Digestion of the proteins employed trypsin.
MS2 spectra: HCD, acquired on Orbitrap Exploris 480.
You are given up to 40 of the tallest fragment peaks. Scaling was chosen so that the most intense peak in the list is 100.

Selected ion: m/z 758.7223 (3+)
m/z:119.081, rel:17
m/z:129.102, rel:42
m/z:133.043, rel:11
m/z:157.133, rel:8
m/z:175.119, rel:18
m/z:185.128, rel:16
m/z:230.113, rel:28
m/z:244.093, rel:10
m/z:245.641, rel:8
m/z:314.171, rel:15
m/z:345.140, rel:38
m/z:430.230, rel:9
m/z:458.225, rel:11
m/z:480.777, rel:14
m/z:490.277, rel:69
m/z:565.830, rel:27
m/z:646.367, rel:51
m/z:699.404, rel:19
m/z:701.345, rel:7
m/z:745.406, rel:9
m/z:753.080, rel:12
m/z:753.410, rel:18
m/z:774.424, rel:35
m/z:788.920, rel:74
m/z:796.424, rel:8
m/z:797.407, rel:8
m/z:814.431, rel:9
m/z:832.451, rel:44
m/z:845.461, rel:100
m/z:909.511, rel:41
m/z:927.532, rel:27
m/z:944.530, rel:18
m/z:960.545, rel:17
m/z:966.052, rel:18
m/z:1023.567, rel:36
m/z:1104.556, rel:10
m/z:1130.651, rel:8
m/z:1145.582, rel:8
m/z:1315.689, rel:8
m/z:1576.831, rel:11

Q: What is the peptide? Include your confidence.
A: LAEVSNSIIDQC(+57.02)VAQGVPFAR (confidence 99%)

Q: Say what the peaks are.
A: y(8) = 845.461, y(4) = 490.277, y(6) = 646.367, b(9)-H2O = 909.511, y(7) = 774.424, y(1) = 175.119, y(9) = 944.530, b(2) = 185.128, b(3) = 314.171, C(cam) immonium = 133.043, y(10) = 1104.556, int(DQ) = 244.093, b(8) = 814.431, b(8)-NH3 = 797.407, a(2) = 157.133, y(4)++ = 245.641, b(8)-H2O = 796.424, b(7) = 701.345
Likely interfering peptide: TQDIKLPSFDGLKSENIITR (3+, m/z 759.08): b(2) = 230.113, b(3) = 345.140, b(4) = 458.225, b(6) = 699.404, y(7) = 832.451, y(8) = 960.545, y(10) = 1130.651, b(10) = 1145.582, b(12) = 1315.689, y(14) = 1576.831